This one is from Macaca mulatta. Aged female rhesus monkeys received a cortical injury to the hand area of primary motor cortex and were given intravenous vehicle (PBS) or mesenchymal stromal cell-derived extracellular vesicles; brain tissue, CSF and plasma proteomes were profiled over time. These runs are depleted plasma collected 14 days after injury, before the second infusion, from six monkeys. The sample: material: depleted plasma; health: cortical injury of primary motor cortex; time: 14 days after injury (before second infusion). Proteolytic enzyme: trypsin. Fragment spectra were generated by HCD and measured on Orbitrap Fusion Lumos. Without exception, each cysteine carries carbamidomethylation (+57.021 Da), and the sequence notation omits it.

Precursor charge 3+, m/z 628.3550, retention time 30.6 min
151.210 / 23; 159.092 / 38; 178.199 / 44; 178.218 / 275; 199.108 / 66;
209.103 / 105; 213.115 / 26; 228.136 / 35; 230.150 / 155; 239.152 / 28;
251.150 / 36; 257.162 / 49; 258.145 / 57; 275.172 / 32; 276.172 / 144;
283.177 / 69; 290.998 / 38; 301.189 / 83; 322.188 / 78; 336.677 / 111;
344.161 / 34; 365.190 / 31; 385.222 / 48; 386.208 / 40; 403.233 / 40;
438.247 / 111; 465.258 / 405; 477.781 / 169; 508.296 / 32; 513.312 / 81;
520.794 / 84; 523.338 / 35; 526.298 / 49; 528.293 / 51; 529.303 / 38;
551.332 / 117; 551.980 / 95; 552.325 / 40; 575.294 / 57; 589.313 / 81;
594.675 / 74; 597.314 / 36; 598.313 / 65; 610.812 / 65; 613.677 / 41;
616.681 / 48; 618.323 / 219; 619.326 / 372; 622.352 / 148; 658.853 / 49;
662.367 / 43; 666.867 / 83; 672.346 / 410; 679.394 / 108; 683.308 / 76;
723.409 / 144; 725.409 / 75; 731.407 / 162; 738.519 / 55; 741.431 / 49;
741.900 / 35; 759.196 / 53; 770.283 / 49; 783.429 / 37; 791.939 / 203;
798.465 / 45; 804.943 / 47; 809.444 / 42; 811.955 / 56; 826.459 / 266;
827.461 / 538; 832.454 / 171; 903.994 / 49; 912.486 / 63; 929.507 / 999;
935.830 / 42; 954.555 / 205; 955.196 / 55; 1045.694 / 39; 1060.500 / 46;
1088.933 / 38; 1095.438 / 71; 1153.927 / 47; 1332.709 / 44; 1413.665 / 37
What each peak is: {"199.11": "int(PT)", "209.10": "int(AH)", "230.15": "b2", "251.15": "int(HI)", "257.16": "y2-18", "258.15": "y2-17", "275.17": "y2", "276.17": "b5^2", "283.18": "b3-18", "301.19": "b3", "322.19": "int(AHI)", "385.22": "y3-18", "386.21": "y3-17", "403.23": "y3", "438.25": "b4", "465.26": "y8^2", "477.78": "b8^2", "520.79": "y9-17^2", "523.34": "a5", "528.29": "y13^3", "529.30": "y9^2", "551.33": "b5", "594.68": "y15^3", "618.32": "y5", "622.35": "precursor-18^3", "662.37": "b6-17", "666.87": "y11^2", "679.39": "b6", "723.41": "y12^2", "731.41": "y6", "783.43": "y13-17^2", "791.94": "y13^2", "798.47": "a7", "804.94": "b14^2", "826.46": "b7", "827.46": "y14^2", "832.45": "y7", "912.49": "y8-17", "929.51": "y8", "954.56": "b8"}
Candidate peptides: {"TKAHIQFKPTLSQQQK": 0.99}
Formula: C84H139N25O24
Monoisotopic mass: 1882.0425 Da
Precursor mass error: +0.4 ppm
Intensity explained: 64%
Cleavages seen: 13 of 15
Order taken from the database: S12-Q13, Q15-K16